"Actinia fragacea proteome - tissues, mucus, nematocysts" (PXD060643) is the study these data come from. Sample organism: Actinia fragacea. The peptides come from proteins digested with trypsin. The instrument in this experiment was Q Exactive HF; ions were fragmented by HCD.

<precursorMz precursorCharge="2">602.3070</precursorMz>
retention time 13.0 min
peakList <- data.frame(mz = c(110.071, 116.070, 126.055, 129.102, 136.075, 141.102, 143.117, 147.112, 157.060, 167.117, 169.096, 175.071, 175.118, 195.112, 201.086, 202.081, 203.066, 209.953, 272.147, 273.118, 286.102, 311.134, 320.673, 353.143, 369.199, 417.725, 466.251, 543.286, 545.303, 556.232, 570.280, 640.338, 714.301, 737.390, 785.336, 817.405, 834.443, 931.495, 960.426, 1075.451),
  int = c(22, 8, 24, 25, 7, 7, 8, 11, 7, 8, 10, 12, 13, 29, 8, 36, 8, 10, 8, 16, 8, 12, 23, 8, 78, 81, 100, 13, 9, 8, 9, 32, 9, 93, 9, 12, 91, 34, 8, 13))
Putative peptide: SNAPPPPPPSSR, 99%
Mods: none | Chemical formula: C52H82N16O17 | Calculated monoisotopic mass: 1202.6044 Da | Mass error: -4.1 ppm | Bond coverage: 7 of 11 | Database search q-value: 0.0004 | Order taken from the database: S1-N2, P8-S11
Assigned peaks: int AP-CO (141.102) | int SS-H2O (157.060) | int PP-CO (167.117) | int AP (169.096) | int SS (175.071) | y1 (175.118) | int PP (195.112) | b2 (202.081) | b3 (273.118) | y6²⁺ (320.673) | b4-NH3 (353.143) | y7²⁺ (369.199) | y8²⁺ (417.725) | y9²⁺ (466.251) | y5 (543.286) | y6 (640.338) | y7 (737.390) | y8 (834.443) | y9 (931.495)